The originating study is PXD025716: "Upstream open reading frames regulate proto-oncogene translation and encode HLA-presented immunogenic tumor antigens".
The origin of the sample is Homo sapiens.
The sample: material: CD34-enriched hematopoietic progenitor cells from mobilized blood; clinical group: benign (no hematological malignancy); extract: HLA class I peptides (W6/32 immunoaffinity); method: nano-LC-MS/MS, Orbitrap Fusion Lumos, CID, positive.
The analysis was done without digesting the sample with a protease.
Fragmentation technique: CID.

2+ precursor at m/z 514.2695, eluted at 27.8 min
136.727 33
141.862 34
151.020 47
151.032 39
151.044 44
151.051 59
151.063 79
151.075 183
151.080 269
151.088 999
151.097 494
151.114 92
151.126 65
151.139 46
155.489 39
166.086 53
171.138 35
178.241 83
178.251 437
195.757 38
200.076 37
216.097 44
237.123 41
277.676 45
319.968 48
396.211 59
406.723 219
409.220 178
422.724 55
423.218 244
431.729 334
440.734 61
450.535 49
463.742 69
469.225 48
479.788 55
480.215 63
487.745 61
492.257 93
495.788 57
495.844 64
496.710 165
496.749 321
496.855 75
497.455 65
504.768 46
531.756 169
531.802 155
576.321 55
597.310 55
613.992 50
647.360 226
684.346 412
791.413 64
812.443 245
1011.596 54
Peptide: TNKSRGFAF [99%]
Chemical formula: C46H70N14O13 | Theoretical neutral mass: 1026.5247 Da | Error: -0.2 ppm | Intensity explained: 26% | Backbone bonds with an ion: 6 of 8 | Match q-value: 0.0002 | Measured neutral mass: 1026.524 Da | Residues whose order the peaks leave open: R5-F7
Fragment ions: y1 at 166.086, b2 at 216.097, y2 at 237.123, b7++ at 396.211, y7++ at 406.723, b8-H2O++ at 422.724, b8-NH3++ at 423.218, b8++ at 431.729, y8++ at 463.742, y5 at 597.310, y6 at 684.346, b7 at 791.413, y7 at 812.443